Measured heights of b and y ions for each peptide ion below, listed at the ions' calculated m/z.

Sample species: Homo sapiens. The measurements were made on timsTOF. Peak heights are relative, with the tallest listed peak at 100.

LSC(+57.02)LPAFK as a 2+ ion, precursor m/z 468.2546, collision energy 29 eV
294.181, 39 [y2]
361.154, 24 [b3]
365.218, 26 [y3]
462.271, 100 [y4]
575.355, 23 [y5]
642.328, 15 [b6]
735.386, 72 [y6]
822.418, 92 [y7]

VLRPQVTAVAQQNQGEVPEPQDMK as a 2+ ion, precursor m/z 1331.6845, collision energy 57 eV
521.239, 89 [y4]
618.292, 52 [y5]
844.387, 33 [y7]
865.525, 69 [b8]
1035.631, 100 [b10]

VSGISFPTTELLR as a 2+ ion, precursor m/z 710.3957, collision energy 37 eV
244.129, 21 [b3]
357.213, 29 [b4]
401.287, 17 [y3]
444.245, 23 [b5]
530.330, 12 [y4]
591.314, 17 [b6]
631.377, 13 [y5]
732.425, 5 [y6]
829.478, 100 [y7]
976.546, 12 [y8]
1063.578, 47 [y9]
1176.662, 10 [y10]
1233.684, 10 [y11]
1320.716, 3 [y12]

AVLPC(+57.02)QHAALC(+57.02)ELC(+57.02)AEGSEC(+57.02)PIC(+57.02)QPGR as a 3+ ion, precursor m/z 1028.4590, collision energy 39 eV
329.193, 69 [y3]
457.252, 60 [y4]
494.229, 87 [y8++]
611.297, 86 [b11++]
617.282, 7 [y5]
630.777, 96 [y11++]
675.818, 61 [b12++]
695.298, 46 [y12++]
730.366, 49 [y6]
730.816, 35 [y13++]
827.419, 64 [y7]
847.894, 79 [b15++]
877.435, 40 [b8]
912.416, 45 [b16++]
948.472, 15 [b9]
984.442, 100 [b18++]
987.450, 63 [y8]
1128.979, 21 [b20++]
1221.587, 25 [b11]
1260.546, 33 [y11]
1389.589, 29 [y12]
1463.713, 29 [b13]

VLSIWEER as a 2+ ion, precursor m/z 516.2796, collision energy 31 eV
300.192, 7 [b3]
304.162, 12 [y2]
433.204, 15 [y3]
599.355, 5 [b5]
619.283, 38 [y4]
732.367, 13 [y5]
819.400, 100 [y6]
932.484, 24 [y7]

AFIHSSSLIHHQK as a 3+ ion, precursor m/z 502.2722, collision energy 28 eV
331.690, 94 [y5++]
412.230, 36 [y3]
469.256, 38 [b4]
475.264, 81 [y8++]
549.289, 77 [y4]
556.288, 40 [b5]
587.310, 44 [y10++]
643.320, 38 [b6]
662.373, 100 [y5]
730.352, 9 [b7]
775.457, 54 [y6]
843.436, 33 [b8]
862.489, 48 [y7]
949.521, 48 [y8]
1036.553, 26 [y9]